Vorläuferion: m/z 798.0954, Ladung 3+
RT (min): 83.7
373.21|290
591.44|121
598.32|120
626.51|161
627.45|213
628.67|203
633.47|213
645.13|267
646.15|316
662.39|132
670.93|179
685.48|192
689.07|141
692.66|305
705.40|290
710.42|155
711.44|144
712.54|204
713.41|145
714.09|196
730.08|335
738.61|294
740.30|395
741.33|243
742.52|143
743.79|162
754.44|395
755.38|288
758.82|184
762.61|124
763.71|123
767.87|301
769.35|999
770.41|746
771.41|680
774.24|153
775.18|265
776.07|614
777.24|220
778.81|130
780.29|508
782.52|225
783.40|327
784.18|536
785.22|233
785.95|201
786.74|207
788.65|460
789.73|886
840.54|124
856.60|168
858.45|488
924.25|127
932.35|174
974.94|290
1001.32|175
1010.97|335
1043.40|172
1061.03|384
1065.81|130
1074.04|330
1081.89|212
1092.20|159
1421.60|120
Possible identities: {"VIATGFADLGFDVDIGPLFATPR": "probable, 90%"}
Modifications: none; Formula: C112H170N26O32; Cleavages seen: 6 of 22; Measured neutral mass: 2391.264 Da; Order taken from the database: V1-D14, G16-L18, P22-R23
Interpreted peaks: y3+ = 373.21, y5+ = 591.44, b15++ = 767.87, y8-H2O+ = 840.54, y8+ = 858.45, b19++ = 974.94, b20++ = 1010.97, b21++ = 1061.03, b14+ = 1421.60

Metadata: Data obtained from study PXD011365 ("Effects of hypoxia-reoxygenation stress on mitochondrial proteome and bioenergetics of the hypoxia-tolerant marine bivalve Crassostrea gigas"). Derived from Magallana gigas. Recorded for this sample: material: gill mitochondria. Digestion: trypsin. For these spectra the fragmentation method was CID. Fragments were measured at unit resolution, so match them within 0.5 m/z.